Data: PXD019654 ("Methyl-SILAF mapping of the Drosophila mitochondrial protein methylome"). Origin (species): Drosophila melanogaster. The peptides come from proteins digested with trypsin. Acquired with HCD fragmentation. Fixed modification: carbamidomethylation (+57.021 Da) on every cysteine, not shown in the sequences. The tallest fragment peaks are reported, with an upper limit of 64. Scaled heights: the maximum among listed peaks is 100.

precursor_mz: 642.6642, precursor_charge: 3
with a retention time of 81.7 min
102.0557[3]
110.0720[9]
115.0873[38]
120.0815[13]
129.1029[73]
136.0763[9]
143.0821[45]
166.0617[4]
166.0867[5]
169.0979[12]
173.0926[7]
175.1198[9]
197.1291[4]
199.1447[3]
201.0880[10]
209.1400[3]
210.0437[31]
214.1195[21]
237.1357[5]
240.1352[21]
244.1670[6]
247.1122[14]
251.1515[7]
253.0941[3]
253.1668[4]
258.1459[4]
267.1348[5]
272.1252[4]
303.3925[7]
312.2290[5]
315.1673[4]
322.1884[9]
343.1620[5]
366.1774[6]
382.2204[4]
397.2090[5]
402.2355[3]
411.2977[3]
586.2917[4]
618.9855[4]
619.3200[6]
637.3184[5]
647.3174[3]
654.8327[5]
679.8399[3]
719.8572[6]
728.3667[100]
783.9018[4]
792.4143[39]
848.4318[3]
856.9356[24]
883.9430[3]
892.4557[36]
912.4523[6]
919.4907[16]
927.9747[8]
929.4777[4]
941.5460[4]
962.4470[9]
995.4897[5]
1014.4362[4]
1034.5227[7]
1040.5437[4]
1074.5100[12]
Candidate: AAAEKPAGRPMRYPYTF (prob. 99%)
PTMs: none
Monoisotopic mass: 1924.9618 Da
Share of listed intensity explained: 61%
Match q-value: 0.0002
Organism: Drosophila melanogaster
Measured neutral mass: 1924.971 Da
Termini: one end was not made by the enzyme
Marked peaks: Imm-E = 102.0557 | a2+ = 115.0873 | Imm-F = 120.0815 | Imm-Y = 136.0763 | b2+ = 143.0821 | y1+ = 166.0867 | PA internal = 169.0979 | AE-CO internal = 173.0926 | AE internal = 201.0880 | b3+ = 214.1195 | EK-H2O internal = 240.1352 | EK internal = 258.1459 | y2+ = 267.1348 | AAE internal = 272.1252 | a4+ = 315.1673 | b4+ = 343.1620 | PAGR internal = 382.2204 | y16+++ = 618.9855 | y16+++ isotope = 619.3200 | y11++ = 679.8399 | y12-NH3++ = 719.8572 | y12++ = 728.3667 | y13-NH3++ = 783.9018 | y13++ = 792.4143 | y14++ = 856.9356 | y15-NH3++ = 883.9430 | y15++ = 892.4557 | y16++ = 927.9747 | y8+ = 1074.5100